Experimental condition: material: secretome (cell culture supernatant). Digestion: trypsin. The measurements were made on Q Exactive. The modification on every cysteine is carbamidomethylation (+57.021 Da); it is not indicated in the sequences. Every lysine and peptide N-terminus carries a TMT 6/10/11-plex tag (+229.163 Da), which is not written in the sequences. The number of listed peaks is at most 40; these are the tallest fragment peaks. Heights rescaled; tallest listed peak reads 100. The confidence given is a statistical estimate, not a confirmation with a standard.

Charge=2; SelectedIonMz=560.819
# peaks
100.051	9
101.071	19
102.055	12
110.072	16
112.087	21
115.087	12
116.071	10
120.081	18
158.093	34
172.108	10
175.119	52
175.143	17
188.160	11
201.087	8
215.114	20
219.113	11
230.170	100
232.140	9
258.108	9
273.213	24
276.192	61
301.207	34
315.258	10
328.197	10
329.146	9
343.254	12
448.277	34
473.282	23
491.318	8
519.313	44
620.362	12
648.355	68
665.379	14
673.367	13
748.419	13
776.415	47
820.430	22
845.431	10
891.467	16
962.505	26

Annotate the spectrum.
y1 (175.119), y2 (232.140), y4 (473.282), y6 (673.367), y7 (820.430), b1 (301.207), b2 (448.277), b3 (519.313), b4 (648.355), b5 (776.415), y1-NH3 (158.093), y2-NH3 (215.114), y3-NH3 (328.197), a1 (273.213), a3 (491.318), a4 (620.362), a5 (748.419), int(AE) (201.087), int(FA) (219.113), int(EQ) (258.108), int(AEQ) (329.146), Imm-Q (101.071), Imm-E (102.055), Imm-R-NH3 (112.087), Imm-F (120.081), intact tag (230.170)

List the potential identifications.
AFAEQLGR (0.99)